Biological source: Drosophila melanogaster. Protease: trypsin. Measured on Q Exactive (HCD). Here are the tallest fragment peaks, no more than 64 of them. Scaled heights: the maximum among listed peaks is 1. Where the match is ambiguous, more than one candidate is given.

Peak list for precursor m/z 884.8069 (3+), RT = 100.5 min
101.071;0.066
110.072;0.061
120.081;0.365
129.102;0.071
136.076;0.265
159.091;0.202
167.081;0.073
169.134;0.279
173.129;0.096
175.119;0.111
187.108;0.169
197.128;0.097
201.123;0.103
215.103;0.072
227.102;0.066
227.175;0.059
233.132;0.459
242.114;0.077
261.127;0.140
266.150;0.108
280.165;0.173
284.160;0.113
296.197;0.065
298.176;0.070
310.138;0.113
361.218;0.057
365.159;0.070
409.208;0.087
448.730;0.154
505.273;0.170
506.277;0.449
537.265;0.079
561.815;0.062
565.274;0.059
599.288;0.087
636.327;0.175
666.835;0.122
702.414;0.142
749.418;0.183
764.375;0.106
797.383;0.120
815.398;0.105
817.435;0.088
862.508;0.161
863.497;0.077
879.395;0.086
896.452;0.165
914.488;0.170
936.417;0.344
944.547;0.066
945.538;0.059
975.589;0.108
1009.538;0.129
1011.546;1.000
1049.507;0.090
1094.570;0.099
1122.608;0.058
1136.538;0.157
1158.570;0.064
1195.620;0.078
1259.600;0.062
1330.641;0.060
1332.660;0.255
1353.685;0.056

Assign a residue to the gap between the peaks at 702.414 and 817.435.
For a gap of 115.021, the match is aspartate (D), with residue mass 115.027.

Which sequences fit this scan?
M(ox)LPPDVQVILLSATM(ox)PPDVLEVSR (0.99)

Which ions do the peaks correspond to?
1011.546  y9
233.132  a2
506.277  y9^2
914.488  y8
896.452  b8
702.414  y6
261.127  b2
1009.538  b9
797.383  b7
310.138  PPD internal
175.119  y1
197.128  b2-64
817.435  y7
409.208  PPDV internal
537.265  PPDVQ internal
101.071  Q immonium
1158.570  y10
945.538  b9-64
1122.608  b10
361.218  y3